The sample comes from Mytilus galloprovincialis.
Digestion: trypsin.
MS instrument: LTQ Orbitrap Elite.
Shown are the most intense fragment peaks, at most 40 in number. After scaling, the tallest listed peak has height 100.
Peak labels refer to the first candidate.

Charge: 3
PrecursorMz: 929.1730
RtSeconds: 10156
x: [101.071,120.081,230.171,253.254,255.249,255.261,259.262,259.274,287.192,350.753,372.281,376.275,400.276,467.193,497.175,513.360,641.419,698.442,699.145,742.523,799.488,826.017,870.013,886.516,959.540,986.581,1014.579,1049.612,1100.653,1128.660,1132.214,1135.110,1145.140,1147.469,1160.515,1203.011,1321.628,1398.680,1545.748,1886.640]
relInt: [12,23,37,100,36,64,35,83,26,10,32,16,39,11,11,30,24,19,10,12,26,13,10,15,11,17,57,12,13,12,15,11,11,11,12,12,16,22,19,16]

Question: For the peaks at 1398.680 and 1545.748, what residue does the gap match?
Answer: With a residue mass of 147.068, phenylalanine (F) matches the gap of 147.068.

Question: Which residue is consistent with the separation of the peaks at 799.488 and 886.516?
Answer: Peak-to-peak difference 87.028; matches serine (S), residue mass 87.032.

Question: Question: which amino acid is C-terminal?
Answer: Lysine [K].

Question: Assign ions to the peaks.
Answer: 376.275 y1 +K[+229.1629]; 1398.680 y9; 1545.748 y10 +F; 287.192 b1 +[+229.1629]-G; 400.276 b2 +I; 513.360 b3 +L; 641.419 b4 +Q; 698.442 b5 +G; 799.488 b6 +T; 886.516 b7 +S; 1014.579 b8 +Q; 959.540 y6-17; 372.281 a2; 986.581 a8; 101.071 Q immonium; 120.081 F immonium; 230.171 cleaved tag

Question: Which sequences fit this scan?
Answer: [+229.1629]-GILQGTSQLLFC[+57.0215]FDESEVRK[+229.1629] 99%

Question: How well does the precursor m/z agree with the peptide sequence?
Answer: The computed m/z is 929.1701; the error is therefore +3.1 ppm.

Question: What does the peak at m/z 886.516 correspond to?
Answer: The peak at m/z 886.516 is assigned to b7, which represents the first 7 residues (GILQGTS), charge 1+.

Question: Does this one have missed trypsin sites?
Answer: Yes, 1; the enzyme did not cut after R19.